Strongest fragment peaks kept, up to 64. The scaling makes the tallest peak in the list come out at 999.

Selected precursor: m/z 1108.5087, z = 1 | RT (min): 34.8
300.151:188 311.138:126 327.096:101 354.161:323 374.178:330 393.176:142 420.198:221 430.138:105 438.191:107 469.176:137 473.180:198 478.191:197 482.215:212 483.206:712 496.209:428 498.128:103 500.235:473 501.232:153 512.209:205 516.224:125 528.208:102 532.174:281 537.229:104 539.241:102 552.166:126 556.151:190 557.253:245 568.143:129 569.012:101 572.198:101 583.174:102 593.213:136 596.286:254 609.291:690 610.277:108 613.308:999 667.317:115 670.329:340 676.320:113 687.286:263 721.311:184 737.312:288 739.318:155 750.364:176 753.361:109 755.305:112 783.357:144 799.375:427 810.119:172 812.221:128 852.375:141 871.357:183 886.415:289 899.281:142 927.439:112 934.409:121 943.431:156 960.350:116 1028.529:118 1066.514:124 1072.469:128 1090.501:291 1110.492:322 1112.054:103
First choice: QEIEIGESGF - 0.99
Chemical formula: C48H73N11O19
Theoretical neutral mass: 1107.5084 Da
Precursor mass error: -6.3 ppm
Backbone bonds with an ion: 6 of 9
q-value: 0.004
From protein: F-box only protein 22 (FBXO22, Q8NEZ5)
Position in protein: 166-175
Taxon: Homo sapiens
Measured neutral mass: 1107.501 Da
What each peak is:
300.151  internal EIG
478.191  y5-H2O
496.209  y5
500.235  b4
501.232  b4 isotope
596.286  b5-NH3
609.291  y6
613.308  b5
670.329  b6
799.375  b7
886.415  b8
943.431  b9
1090.501  precursor-H2O

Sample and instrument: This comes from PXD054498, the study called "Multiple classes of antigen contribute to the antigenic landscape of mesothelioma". Material from Homo sapiens was analysed. Conditions of this sample: material: pleural effusion cells; clinical group: epithelioid malignant pleural mesothelioma; extract: HLA class I peptides (W6/32 immunoprecipitation). The peptides went into the measurement without being digested by a protease. What were the spectra measured on? Bruker Daltonics timsTOF series.